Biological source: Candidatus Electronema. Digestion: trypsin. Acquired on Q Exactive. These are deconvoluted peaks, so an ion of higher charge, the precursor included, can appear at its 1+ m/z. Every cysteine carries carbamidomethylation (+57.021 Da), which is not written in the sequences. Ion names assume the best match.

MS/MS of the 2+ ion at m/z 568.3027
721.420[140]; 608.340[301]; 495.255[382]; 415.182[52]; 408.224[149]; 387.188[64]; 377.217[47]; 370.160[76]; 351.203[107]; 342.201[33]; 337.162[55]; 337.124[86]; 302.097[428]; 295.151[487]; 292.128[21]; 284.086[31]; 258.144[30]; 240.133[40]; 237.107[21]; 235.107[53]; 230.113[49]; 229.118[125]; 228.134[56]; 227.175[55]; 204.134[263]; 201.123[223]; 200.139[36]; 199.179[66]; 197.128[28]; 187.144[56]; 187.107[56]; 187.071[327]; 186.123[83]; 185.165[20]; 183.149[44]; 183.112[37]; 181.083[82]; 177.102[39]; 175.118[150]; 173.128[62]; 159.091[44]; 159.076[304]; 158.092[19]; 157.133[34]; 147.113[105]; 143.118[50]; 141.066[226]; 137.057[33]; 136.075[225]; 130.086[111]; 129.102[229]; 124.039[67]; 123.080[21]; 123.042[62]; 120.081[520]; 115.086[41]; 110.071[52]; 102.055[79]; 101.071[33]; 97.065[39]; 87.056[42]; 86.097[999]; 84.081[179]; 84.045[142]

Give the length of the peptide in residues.
The peptide is 11 residues long.

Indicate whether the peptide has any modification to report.
No.

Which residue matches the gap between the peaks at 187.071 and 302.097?
Here the gap is 115.026, a match for aspartate (D) with its residue mass of 115.027.

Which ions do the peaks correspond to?
86.097 L/I immonium | 120.081 F immonium | 302.097 b(3) | 495.255 y(5) | 187.071 b(2) | 159.076 a(2) | 608.340 y(6) | 204.134 y(2) | 129.102 y(1)-H2O | 201.123 int LS | 84.081 K-NH3 immonium | 408.224 y(4) | 84.045 E-H2O immonium | 721.420 y(7) | 229.118 int DL | 130.086 y(1)-NH3 | 351.203 y(3) | 147.113 y(1) | 186.123 y(2)-H2O | 102.055 E immonium | 199.179 int LL-CO | 387.188 a(4) | 173.128 int LS-CO | 187.107 y(2)-NH3 | 227.175 int LL | 415.182 b(4) | 240.133 int LSG-H2O | 183.112 int LS-H2O | 342.201 int DLL | 284.086 b(3)-H2O | 258.144 int LSG | 292.128 int SGF

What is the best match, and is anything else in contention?
GEDLLLSGFGK (0.99)

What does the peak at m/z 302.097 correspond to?
m/z 302.097 is assigned as b(3), that is, the first 3 residues (GED), charge 1+.